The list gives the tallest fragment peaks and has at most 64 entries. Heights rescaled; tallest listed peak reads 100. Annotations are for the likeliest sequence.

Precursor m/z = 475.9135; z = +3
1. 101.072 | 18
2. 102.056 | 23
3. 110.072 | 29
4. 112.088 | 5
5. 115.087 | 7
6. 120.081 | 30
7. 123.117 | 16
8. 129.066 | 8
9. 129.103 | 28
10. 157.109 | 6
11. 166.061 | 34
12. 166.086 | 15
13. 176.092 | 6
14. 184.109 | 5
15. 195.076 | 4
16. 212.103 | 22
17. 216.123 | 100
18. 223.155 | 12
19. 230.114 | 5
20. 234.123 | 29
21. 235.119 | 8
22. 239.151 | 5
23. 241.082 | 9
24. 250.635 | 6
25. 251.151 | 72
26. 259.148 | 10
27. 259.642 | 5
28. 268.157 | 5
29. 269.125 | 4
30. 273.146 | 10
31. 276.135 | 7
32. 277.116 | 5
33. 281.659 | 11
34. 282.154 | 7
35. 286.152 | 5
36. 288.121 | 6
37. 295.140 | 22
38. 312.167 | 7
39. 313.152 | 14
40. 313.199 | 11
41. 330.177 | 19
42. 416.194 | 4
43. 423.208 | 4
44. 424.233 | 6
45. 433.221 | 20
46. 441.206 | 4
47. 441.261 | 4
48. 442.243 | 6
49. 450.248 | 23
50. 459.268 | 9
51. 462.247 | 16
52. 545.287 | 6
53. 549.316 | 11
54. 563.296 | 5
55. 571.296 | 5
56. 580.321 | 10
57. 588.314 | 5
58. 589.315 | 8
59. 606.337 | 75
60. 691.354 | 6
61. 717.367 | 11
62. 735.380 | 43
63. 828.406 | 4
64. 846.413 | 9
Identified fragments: y1 166.086; y3 450.248; y4 549.316; y5 606.337; y6 735.380; b2 251.151; b4 462.247; b5 563.296; b5²⁺ 282.154; b6 691.354; y2-H2O 276.135; y2-NH3 277.116; y3-NH3 433.221; y5-NH3 589.315; y6-H2O 717.367; y7-NH3 846.413; b5-H2O 545.287; b5-H2O²⁺ 273.146; a2 223.155; int PN-CO 184.109; int PN 212.103; int TQ 230.114; int HP 235.119; int PNT-H2O 295.140; int PNT 313.152; int GVR 313.199; int GVRQ 441.261; int EGVR 442.243; imm(Q) 101.072; imm(E) 102.056; imm(H) 110.072; imm(R-NH3) 112.088; imm(F) 120.081
Suggested sequence: IHPNTQEGVRQF [0.99]
Chemical formula: C62H96N20O19
Matched intensity: 59%
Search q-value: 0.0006
Protein match: Plastocyanin-like domain-containing protein (NITMOv2_3660, A0A0K2GHG0)
Organism: Nitrospira moscoviensis

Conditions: The material is from Nitrospira moscoviensis. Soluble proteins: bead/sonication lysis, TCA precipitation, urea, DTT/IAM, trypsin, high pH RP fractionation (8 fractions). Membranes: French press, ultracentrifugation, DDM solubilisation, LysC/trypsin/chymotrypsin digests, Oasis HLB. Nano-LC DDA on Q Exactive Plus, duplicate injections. Sample details: strain: M-1; genome: NZ_CP011801.1; material: cells; medium: NOB mineral salts medium with nitrite; setting: membrane bioreactor, steady state; extract: membrane protein fraction (DDM solubilised). The protease used was chymotrypsin.